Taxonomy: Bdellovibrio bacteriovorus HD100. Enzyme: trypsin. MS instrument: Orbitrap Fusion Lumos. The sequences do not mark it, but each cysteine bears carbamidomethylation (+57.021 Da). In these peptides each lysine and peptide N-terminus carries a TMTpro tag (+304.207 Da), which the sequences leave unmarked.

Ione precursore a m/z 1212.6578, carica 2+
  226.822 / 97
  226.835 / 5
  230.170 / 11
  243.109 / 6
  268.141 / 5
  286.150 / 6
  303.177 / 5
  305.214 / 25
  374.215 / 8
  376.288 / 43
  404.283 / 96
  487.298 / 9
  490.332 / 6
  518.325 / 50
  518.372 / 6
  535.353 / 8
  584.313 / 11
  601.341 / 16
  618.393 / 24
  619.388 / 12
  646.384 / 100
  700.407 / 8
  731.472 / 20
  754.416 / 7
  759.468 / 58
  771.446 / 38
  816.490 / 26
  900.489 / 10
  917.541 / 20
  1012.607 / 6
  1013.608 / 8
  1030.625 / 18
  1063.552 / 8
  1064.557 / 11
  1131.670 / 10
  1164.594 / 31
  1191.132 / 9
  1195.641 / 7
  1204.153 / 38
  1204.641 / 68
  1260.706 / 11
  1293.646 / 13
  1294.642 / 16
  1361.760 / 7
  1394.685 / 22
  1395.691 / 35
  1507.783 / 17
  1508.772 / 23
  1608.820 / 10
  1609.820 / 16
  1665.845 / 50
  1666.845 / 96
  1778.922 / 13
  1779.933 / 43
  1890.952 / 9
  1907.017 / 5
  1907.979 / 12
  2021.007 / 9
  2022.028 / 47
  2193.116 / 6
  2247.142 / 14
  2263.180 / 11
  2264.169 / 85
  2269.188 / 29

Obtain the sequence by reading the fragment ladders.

Precursor at m/z 1212.6578 and 2+, hence neutral mass 2423.301 Da.

From a start of water plus a proton (19.018), the y ions read from the C-terminal end:
y2 303.177: +284.159 = a gap that may be Q + R (this step gives no order)
y3 374.215: +71.038 = A
y4 487.298: +113.083 = L/I
y5 601.341: +114.043 = N
y6 700.407: +99.066 = V
y7 771.446: +71.039 = A
y8 900.489: +129.043 = E
y9 1063.552: +163.063 = Y
y10 1164.594: +101.042 = T
y11 1293.646: +129.052 = E
y12 1394.685: +101.039 = T
y13 1507.783: +113.098 = L/I
y14 1608.820: +101.037 = T
y15 1665.845: +57.025 = G
y16 1778.922: +113.077 = L/I
Step from the final y ion to the whole peptide (MH+): 645.39 = a gap, left open

The b ions, taken from the N-terminus, build up from a proton (1.007):
b1 404.283: +403.276 = V with the terminal +304.21
b2 518.325: +114.042 = N
b3 646.384: +128.059 = Q
b4 759.468: +113.084 = L/I
b5 816.490: +57.022 = G
b6 917.541: +101.051 = T
b7 1030.625: +113.084 = L/I
b8 1131.670: +101.045 = T
b9 1260.706: +129.036 = E
b10 1361.760: +101.054 = T

Partial sequence: VNQLGTLTETYEAVNLA<gap 284.159>. L stands for leucine or isoleucine, which have the same mass.

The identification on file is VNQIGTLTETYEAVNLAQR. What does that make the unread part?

284.159 = QR (calculated 284.160)
Peptide mass: 2423.298 Da (calculated).

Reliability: high
Matched peaks:
303.177  y2+
374.215  y3+
487.298  y4+
601.341  y5+
700.407  y6+
771.446  y7+
900.489  y8+
1063.552  y9+
1164.594  y10+
1293.646  y11+
1394.685  y12+
1507.783  y13+
1608.820  y14+
1665.845  y15+
1778.922  y16+
404.283  b1+
518.325  b2+
646.384  b3+
759.468  b4+
816.490  b5+
917.541  b6+
1030.625  b7+
1131.670  b8+
1260.706  b9+
1361.760  b10+
286.150  y2-NH3+
584.313  y5-NH3+
754.416  y7-NH3+
1012.607  b7-H2O+
376.288  a1+
490.332  a2+
618.393  a3+
731.472  a4+
1204.153  prec-NH3++
243.109  int(NQ)
305.214  tag ion
1013.608  b7-H2O+ iso1
1064.557  y9+ iso1
1294.642  y11+ iso1
1395.691  y12+ iso1
1609.820  y14+ iso1
1666.845  y15+ iso1